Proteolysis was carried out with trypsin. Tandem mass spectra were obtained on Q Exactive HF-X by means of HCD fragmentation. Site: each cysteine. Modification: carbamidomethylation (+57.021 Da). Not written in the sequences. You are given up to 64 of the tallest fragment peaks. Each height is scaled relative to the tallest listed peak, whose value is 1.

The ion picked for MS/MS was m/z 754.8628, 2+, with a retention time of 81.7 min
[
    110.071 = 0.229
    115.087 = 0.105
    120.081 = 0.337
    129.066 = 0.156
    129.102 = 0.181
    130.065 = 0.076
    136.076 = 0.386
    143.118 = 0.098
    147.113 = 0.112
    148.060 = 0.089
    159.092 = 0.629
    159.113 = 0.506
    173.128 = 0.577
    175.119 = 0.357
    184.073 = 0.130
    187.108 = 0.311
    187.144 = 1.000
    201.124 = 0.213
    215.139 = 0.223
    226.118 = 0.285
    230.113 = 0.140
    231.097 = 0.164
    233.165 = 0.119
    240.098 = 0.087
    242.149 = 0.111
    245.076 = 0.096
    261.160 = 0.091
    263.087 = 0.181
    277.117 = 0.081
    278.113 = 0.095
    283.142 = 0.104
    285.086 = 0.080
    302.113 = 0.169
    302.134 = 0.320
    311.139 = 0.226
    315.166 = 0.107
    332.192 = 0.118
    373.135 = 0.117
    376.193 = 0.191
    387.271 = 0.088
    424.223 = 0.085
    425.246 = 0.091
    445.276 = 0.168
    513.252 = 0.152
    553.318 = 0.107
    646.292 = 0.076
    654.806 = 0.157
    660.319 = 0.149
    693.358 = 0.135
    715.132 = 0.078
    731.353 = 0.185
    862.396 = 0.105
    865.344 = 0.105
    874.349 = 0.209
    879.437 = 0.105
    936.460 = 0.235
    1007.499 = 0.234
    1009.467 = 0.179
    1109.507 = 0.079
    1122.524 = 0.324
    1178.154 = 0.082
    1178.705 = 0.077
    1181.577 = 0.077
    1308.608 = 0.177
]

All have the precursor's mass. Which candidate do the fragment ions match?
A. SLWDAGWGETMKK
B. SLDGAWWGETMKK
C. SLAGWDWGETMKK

Option A: SLWDAGWGETMKK. b and y ions that find a matching peak: 9 for A, 6 for B and 6 for C.

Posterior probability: 0.99
Annotation: 159.092 imm. W; 173.128 a2; 1122.524 y10; 936.460 y8; 1007.499 y9; 201.124 b2; 129.102 y1-H2O; 1308.608 y11; 654.806 y11++; 693.358 y6; 147.113 y1; 879.437 y7; 646.292 y11-NH3++